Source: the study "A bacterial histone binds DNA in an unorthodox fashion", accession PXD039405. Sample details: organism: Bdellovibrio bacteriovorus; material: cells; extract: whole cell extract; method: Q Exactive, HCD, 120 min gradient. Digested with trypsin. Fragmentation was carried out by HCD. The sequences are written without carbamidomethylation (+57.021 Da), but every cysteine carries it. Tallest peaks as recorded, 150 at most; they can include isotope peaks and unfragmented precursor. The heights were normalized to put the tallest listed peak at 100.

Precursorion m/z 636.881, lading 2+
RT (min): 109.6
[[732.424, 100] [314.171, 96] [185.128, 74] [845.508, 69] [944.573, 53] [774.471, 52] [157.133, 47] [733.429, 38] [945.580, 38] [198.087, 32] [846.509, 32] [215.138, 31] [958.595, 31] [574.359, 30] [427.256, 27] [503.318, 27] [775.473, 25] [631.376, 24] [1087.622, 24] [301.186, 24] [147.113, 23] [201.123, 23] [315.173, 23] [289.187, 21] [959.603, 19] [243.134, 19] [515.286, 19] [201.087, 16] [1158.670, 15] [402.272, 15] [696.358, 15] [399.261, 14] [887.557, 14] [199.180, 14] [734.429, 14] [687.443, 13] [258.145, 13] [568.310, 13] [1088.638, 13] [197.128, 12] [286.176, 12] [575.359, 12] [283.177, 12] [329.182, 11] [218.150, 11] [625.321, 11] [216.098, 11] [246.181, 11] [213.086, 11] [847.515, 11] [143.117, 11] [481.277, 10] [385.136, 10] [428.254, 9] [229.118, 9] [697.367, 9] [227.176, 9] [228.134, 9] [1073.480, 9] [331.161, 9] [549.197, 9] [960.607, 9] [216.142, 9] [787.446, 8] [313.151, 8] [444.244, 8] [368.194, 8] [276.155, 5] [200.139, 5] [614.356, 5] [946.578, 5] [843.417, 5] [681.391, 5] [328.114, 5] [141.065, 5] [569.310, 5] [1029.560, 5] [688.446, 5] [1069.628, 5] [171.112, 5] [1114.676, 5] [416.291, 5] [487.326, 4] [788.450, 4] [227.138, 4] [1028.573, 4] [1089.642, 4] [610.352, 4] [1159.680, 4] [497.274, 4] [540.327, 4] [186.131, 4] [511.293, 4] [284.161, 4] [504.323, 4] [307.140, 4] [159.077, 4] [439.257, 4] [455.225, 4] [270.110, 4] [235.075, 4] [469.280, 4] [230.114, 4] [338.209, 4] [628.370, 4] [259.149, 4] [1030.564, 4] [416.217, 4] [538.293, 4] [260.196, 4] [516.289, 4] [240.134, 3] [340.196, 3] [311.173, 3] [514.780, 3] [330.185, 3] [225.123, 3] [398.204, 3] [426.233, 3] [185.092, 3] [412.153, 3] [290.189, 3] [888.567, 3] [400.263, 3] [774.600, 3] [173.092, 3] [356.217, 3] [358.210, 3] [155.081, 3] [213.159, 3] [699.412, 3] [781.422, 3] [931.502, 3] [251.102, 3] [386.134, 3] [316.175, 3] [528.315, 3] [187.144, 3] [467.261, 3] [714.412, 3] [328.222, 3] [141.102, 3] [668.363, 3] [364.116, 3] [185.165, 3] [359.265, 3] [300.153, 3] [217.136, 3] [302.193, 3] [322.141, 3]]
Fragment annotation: y(10) 944.573 | y(8) 774.471 | y(10) M+1 945.580 | b(3)-H2O 198.087 | y(6) 574.359 | y(8) M+1 775.473 | a(4) 301.186 | y(1) 147.113 | y(4)-NH3 399.261 | y(9) 887.557 | y(7) 687.443 | int GLS 258.145 | b(7)-H2O 568.310 | y(6) M+1 575.359 | b(4) 329.182 | b(3) 216.098 | y(2) 246.181 | b(6)-H2O 481.277 | int GLG 228.134 | b(5)-H2O 368.194 | y(10) M+2 946.578 | b(8)-H2O 681.391 | b(2)-H2O 141.065 | b(7)-H2O M+1 569.310 | y(7) M+1 688.446 | y(12) 1114.676 | y(4) 416.291 | y(5) 487.326 | b(2) 159.077 | precursor-NH3++ 628.370 | int GLS M+1 259.149 | int GLS-H2O 240.134 | b(4)-H2O 311.173 | b(4) M+1 330.185 | y(9) M+1 888.567 | y(4)-NH3 M+1 400.263 | b(8) 699.412 | y(3) 359.265 | a(4) M+1 302.193
Top hit: GTGLGLSISAGIVK (99%)
Elemental formula: C56H101N15O18 | Calculated mass: 1271.7449 Da | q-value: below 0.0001 | Precursor neutral mass: 1271.747 Da